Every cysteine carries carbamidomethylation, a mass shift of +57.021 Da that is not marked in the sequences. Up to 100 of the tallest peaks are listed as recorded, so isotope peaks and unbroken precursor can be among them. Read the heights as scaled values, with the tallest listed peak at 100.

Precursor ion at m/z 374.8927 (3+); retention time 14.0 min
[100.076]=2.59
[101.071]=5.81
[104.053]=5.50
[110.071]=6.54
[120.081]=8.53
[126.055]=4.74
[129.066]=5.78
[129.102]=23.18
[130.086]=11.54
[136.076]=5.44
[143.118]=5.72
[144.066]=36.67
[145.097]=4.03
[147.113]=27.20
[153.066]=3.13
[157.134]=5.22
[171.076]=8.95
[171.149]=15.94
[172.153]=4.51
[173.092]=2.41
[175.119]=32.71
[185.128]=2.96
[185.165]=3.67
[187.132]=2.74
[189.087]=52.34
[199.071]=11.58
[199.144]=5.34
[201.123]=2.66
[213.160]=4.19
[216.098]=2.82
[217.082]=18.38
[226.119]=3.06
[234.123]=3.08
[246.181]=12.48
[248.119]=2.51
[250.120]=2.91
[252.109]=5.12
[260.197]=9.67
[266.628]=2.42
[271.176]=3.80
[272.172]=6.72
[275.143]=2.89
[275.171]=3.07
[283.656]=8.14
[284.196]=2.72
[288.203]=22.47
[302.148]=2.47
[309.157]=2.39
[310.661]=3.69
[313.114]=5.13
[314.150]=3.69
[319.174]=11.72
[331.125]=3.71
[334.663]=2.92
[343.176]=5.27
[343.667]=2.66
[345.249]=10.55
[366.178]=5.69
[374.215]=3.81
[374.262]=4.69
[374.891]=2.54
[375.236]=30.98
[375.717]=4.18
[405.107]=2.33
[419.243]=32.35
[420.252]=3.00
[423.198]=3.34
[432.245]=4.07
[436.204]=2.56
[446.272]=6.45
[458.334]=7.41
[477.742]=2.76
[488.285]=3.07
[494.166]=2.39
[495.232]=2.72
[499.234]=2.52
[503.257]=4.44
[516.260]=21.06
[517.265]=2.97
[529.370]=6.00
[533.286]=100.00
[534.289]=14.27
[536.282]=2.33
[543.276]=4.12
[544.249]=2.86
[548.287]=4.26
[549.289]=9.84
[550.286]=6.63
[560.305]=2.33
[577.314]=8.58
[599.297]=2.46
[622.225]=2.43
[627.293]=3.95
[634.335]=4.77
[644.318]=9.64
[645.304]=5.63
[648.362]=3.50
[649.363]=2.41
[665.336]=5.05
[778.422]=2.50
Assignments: 147.113 y1, 246.181 y2, 345.249 y3, 458.334 y4, 529.370 y5, 252.109 b2, 495.232 b4, 248.119 b4^2+, 665.336 b6, 778.422 b7, 129.102 y1-H2O, 130.086 y1-NH3, 374.891 prec^3+, 110.071 Imm-H
Call: NHKDVAIVVK, probability 0.90
Elemental formula: C50H87N15O14
Mass error: +0.5 ppm
Share of listed intensity explained: 15%
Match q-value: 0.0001
Stretches of unproven order: N1-H2, K3-D4

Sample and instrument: The protein sample was treated with trypsin for digestion. Precursors were fragmented using HCD; instrument: Orbitrap Exploris 480.